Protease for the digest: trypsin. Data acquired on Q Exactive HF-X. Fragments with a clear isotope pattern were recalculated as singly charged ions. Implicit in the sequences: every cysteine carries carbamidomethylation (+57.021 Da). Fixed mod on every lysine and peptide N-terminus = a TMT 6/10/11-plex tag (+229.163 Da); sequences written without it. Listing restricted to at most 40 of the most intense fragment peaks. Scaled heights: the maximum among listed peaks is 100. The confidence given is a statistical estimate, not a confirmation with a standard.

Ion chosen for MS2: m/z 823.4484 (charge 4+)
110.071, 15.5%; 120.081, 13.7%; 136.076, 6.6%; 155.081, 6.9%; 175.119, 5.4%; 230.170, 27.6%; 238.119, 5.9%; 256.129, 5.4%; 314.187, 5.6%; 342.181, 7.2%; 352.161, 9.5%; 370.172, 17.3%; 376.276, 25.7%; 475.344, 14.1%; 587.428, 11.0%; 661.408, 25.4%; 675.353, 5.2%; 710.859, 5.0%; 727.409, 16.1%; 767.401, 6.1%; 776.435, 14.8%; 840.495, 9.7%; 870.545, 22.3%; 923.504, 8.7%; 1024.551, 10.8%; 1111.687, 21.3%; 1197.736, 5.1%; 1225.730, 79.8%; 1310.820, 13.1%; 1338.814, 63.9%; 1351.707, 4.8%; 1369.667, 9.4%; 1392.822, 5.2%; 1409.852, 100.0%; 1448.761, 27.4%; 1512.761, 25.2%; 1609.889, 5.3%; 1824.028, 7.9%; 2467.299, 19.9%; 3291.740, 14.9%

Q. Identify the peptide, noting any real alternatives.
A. KPADLQNLAPGTNPPFM[+15.9949]TFDGEVK
Probability: 0.99

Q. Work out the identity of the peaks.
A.
120.081 immonium F
155.081 internal PG
230.170 cleaved tag
238.119 internal PGT-H2O
256.129 internal PGT
342.181 internal PPF
370.172 internal PGTN
376.276 y1
475.344 y2
587.428 b1
661.408 y4
776.435 y5
870.545 b4
923.504 y6
1024.551 y7
1111.687 b6
1197.736 a7
1225.730 b7
1310.820 a8
1338.814 b8
1351.707 y10-CH4SO
1392.822 b9-NH3
1409.852 b9
1448.761 y11-CH4SO
1512.761 y11

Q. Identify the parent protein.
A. Chloride intracellular channel protein 6 (CLIC6, Q96NY7), residues 514 to 537.

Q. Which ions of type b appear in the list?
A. b1, b4, b6, b7, b8 and b9.

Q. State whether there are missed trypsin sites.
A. The peptide contains none.

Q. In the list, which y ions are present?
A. y1, y2, y4, y5, y6, y7 and y11.